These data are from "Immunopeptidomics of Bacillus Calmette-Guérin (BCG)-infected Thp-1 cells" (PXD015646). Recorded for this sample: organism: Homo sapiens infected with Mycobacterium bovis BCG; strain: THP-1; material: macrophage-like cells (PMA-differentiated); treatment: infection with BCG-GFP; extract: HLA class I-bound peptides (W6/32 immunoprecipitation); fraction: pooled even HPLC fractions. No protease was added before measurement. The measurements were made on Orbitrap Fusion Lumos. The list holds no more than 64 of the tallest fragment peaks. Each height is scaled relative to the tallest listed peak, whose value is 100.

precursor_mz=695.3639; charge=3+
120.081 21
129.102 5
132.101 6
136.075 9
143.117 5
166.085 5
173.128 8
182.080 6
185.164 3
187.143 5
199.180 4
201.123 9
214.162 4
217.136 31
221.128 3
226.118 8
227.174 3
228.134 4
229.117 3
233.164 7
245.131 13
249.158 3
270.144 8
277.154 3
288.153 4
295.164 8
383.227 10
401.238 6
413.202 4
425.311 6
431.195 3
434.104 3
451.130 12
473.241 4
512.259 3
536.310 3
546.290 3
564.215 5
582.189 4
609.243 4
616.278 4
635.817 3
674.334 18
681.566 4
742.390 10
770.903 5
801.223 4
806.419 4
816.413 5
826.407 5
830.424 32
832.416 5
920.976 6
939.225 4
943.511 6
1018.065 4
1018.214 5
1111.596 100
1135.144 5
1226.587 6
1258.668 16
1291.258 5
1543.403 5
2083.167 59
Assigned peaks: {"120.08": "Imm-F", "199.18": "LL-28 internal", "201.12": "LD-28 internal", "217.14": "a(2)", "226.12": "PQ internal", "227.17": "LL internal", "229.12": "LD internal", "245.13": "b(2)", "473.24": "b(4)", "674.33": "y(6)", "742.39": "y(14)(2+)", "770.90": "y(15)(2+)", "806.42": "y(16)(2+)", "826.41": "b(8)", "830.42": "y(8)", "943.51": "y(9)", "1111.60": "y(11)", "1258.67": "y(12)"}
Proposed peptides:
#1 MLLDAGPQFPAIGVGSFARH: 0.90
Modifications: none | Chemical formula: C95H146N26O25S | Explained intensity: 50% | Cleavages seen: 9 of 19 | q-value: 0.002